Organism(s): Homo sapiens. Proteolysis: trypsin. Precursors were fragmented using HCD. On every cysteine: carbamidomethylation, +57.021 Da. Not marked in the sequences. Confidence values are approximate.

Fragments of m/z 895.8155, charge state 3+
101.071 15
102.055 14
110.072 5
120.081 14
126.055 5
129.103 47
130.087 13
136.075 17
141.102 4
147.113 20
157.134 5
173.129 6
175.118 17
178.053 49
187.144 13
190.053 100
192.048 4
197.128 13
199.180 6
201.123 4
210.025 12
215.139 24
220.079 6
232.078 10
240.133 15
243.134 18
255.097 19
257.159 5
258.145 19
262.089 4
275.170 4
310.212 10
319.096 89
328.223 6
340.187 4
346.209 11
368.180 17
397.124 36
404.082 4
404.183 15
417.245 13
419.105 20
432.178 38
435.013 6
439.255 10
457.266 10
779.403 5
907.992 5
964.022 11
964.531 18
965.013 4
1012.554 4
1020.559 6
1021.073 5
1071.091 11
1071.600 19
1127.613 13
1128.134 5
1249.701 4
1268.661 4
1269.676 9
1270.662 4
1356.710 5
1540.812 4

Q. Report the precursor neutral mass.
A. The neutral mass is 2684.425 Da, from (m/z − 1.00728) × 3.

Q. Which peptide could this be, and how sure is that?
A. (+42.01)-M(+15.99)ELITILEKTVSPDRLELEAAQK, secure

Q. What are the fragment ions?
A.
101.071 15 Q immonium
102.055 14 E immonium
110.072 5 unassigned
120.081 14 unassigned
126.055 5 unassigned
129.103 47 y1-H2O
130.087 13 y1-NH3
136.075 17 unassigned
141.102 4 unassigned
147.113 20 y1
157.134 5 unassigned
173.129 6 unassigned
175.118 17 unassigned
178.053 49 unassigned
187.144 13 unassigned
190.053 100 b1
192.048 4 unassigned
197.128 13 unassigned
199.180 6 unassigned
201.123 4 unassigned
210.025 12 unassigned
215.139 24 unassigned
220.079 6 unassigned
232.078 10 unassigned
240.133 15 unassigned
243.134 18 unassigned
255.097 19 b2-CH4SO
257.159 5 y2-H2O
258.145 19 y2-NH3
262.089 4 unassigned
275.170 4 y2
310.212 10 int LIT-H2O
319.096 89 b2
328.223 6 int LIT
340.187 4 unassigned
346.209 11 y3
368.180 17 b3-CH4SO
397.124 36 unassigned
404.082 4 unassigned
404.183 15 a3
417.245 13 y4
419.105 20 unassigned
432.178 38 b3
435.013 6 unassigned
439.255 10 unassigned
457.266 10 int ELIT
779.403 5 unassigned
907.992 5 unassigned
964.022 11 y17^2
964.531 18 y17^2 13C
965.013 4 unassigned
1012.554 4 unassigned
1020.559 6 y18^2
1021.073 5 unassigned
1071.091 11 y19^2
1071.600 19 y19^2 13C
1127.613 13 unassigned
1128.134 5 unassigned
1249.701 4 unassigned
1268.661 4 unassigned
1269.676 9 y11
1270.662 4 unassigned
1356.710 5 y12
1540.812 4 unassigned